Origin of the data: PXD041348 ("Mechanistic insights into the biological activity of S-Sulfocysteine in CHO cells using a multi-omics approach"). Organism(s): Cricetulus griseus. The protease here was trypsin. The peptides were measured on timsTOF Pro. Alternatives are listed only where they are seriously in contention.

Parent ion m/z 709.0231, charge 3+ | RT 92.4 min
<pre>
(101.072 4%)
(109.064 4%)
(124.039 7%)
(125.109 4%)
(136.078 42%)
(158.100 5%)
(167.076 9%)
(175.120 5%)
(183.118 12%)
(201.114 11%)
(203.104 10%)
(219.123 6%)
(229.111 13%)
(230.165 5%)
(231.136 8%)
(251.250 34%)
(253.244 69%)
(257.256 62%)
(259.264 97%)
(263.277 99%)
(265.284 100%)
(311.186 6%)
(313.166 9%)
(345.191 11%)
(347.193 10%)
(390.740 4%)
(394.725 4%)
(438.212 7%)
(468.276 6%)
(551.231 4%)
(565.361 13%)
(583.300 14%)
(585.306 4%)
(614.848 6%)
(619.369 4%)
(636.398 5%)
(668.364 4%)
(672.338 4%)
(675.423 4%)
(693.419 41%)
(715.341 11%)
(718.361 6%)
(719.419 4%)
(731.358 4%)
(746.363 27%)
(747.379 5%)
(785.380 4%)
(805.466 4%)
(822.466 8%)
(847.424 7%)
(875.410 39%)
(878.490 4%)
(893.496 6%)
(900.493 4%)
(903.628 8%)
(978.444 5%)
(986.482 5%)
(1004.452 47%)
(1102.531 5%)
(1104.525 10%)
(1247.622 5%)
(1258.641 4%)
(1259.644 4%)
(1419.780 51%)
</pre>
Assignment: [+304.2071]-YDYEEVEAEGANK[+304.2071]
Posterior probability: 99%
Modifications: a TMTpro tag on the N-terminus and a TMTpro tag on K13; Chemical formula: C81[13C]14H143N17[15N]4O33; Precursor mass error: -1.6 ppm; Bond coverage: 10 of 12; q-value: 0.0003; Residues whose order the peaks leave open: V6-E7, N12-K13
What each peak is:
1004.452 b5
136.078 imm. Y
693.419 y4
875.410 b4
746.363 b3
583.300 b2
565.361 y2
822.466 y5
468.276 b1
893.496 y6
718.361 a3
636.398 y3
619.369 y3-NH3